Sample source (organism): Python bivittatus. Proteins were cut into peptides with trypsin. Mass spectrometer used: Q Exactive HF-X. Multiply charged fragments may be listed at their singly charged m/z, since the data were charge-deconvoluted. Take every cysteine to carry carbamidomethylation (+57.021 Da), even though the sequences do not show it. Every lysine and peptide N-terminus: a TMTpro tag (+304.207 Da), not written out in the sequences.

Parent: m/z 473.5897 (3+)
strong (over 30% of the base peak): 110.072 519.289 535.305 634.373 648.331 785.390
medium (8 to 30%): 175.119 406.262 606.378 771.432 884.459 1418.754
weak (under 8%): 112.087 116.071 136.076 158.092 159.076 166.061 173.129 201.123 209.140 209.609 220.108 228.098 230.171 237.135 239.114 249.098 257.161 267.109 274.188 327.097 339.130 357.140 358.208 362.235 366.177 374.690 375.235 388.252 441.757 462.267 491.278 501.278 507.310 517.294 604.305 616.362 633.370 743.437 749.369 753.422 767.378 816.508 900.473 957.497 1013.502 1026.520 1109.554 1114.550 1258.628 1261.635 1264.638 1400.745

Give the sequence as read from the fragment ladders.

Precursor m/z 473.5897, charge 3+, neutral mass 1417.747 Da.

From the C-terminus, the y series, with water plus one proton (19.018) as its origin:
y1 175.119: +156.101 = R
y2 274.188: +99.069 = V
y3 375.235: +101.047 = T
y4 462.267: +87.032 = S
y5 519.289: +57.022 = G
y6 648.331: +129.042 = E
y7 785.390: +137.059 = H
y8 884.459: +99.069 = V
y9 1013.502: +129.043 = E
MH+ exceeds the last y ion by 405.25, corresponding to T with the terminal +304.21

b ladder, starting at 1.007 for a proton, read from the N-terminus:
b1 406.262: +405.255 = T with the terminal +304.21
b2 535.305: +129.043 = E
b3 634.373: +99.068 = V
b4 771.432: +137.059 = H
b5 900.473: +129.041 = E
b6 957.497: +57.024 = G

Spectrum assigned to TEVHEGSTVR (calc. 1417.749 Da).

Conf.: 0.99
Fragment ions: y1 at 175.119 | y2 at 274.188 | y3 at 375.235 | y4 at 462.267 | y5 at 519.289 | y6 at 648.331 | y7 at 785.390 | y8 at 884.459 | y9 at 1013.502 | b1 at 406.262 | b2 at 535.305 | b3 at 634.373 | b4 at 771.432 | b5 at 900.473 | b6 at 957.497 | y1-NH3 at 158.092 | y2-NH3 at 257.161 | y3-NH3 at 358.208 | y5-H2O at 501.278 | y7-H2O at 767.378 | b2-H2O at 517.294 | b3-H2O at 616.362 | b4-H2O at 753.422 | b7-H2O at 1026.520 | a2 at 507.310 | a3 at 606.378 | a4 at 743.437 | prec at 1418.754 | TV-CO internal at 173.129 | TV internal at 201.123 | VH-CO internal at 209.140 | VH internal at 237.135 | HE-CO internal at 239.114 | HE-H2O internal at 249.098 | HE internal at 267.109 | EVH internal at 366.177 | immonium H at 110.072 | immonium R-NH3 at 112.087